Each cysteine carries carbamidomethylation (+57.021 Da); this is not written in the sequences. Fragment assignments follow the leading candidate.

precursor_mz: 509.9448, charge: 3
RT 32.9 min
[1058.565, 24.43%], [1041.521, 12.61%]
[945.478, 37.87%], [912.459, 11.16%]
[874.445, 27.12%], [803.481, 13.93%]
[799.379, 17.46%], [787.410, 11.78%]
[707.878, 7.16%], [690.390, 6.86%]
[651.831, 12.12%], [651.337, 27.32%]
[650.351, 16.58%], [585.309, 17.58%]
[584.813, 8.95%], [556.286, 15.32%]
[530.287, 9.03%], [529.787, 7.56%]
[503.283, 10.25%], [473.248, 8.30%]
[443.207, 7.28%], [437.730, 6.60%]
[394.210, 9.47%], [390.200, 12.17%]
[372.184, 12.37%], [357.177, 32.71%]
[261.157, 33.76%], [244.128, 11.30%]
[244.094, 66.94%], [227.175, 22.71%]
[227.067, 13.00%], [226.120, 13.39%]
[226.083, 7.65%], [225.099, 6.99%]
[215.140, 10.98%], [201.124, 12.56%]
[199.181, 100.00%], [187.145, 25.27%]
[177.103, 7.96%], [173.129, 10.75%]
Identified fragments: 199.181 a2; 244.094 int. DQ; 945.478 y8; 261.157 y2; 357.177 int. LDQ; 651.337 y11^2; 874.445 y7; 1058.565 y9; 227.175 b2; 585.309 y10-17^2; 650.351 y5; 372.184 y3-18; 390.200 y3; 787.410 y6; 244.128 y2-17; 503.283 y4; 394.210 y6^2; 530.287 y9^2 iso1; 584.813 y10-18^2; 473.248 y8^2; 529.787 y9^2; 443.207 int. ASHF; 707.878 y12^2; 225.099 int. SH; 437.730 y7^2
Proposed sequence: LLDQLASHFIENK 99%
Mods: none; Monoisotopic mass: 1526.8093 Da; Matched intensity: 74%; Observed mass: 1526.813 Da

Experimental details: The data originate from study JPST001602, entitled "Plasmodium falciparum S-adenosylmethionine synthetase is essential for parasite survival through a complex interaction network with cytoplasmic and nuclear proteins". The study characterises S-adenosylmethionine synthetase (PfSAMS) of Plasmodium falciparum with a conditional knockdown and proximity-dependent biotin identification (BioID). Parasite lines expressing PfSAMS fused to GFP-BirA were biotin-labelled, and biotinylated proteins from schizonts or gametocytes were enriched on streptavidin and compared with controls to define the PfSAMS interaction network. Conditions of this sample: organism: Plasmodium falciparum; strain: NF54; extract: streptavidin pull-down of biotinylated proteins; method: nanoLC-MS/MS Orbitrap Exploris 480 DDA positive mode. Enzyme used for proteolysis: trypsin. How were the ions fragmented? By HCD.